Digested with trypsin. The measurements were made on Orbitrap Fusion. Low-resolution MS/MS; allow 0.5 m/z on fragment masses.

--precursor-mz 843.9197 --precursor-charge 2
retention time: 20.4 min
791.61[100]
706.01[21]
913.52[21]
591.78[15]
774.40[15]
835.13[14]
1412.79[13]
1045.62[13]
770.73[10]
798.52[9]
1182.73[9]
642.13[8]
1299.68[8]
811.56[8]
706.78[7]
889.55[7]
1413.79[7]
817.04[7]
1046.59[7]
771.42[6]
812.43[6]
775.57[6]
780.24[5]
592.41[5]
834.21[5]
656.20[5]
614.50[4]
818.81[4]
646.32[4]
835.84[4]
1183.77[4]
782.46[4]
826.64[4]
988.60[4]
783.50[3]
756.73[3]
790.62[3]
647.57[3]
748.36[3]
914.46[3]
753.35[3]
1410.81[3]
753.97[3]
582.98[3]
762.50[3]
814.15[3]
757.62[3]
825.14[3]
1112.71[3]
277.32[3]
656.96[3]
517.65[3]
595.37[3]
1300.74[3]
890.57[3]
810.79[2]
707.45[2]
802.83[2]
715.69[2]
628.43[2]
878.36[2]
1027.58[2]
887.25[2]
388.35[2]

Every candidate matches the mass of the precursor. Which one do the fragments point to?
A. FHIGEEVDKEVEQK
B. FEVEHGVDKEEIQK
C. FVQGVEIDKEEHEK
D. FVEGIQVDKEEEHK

It is B, FEVEHGVDKEEIQK.

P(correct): 99%
Peak assignments: 706.01 -> y12 2+ | 913.52 -> b8 | 591.78 -> y10 2+ | 774.40 -> y6 | 835.13 -> parent-H2O 2+ | 1412.79 -> b12 | 1045.62 -> y9 | 770.73 -> y13 2+ | 798.52 -> b7 | 1182.73 -> y10 | 1299.68 -> b11 | 889.55 -> y7 | 1413.79 -> b12 13C | 1046.59 -> y9 13C | 775.57 -> y6 13C | 646.32 -> y5 | 1183.77 -> y10 13C | 988.60 -> y8 | 914.46 -> b8 13C | 1410.81 -> y12 | 277.32 -> b2 | 1300.74 -> b11 13C | 890.57 -> y7 13C | 628.43 -> y5-H2O | 1027.58 -> y9-H2O | 388.35 -> y3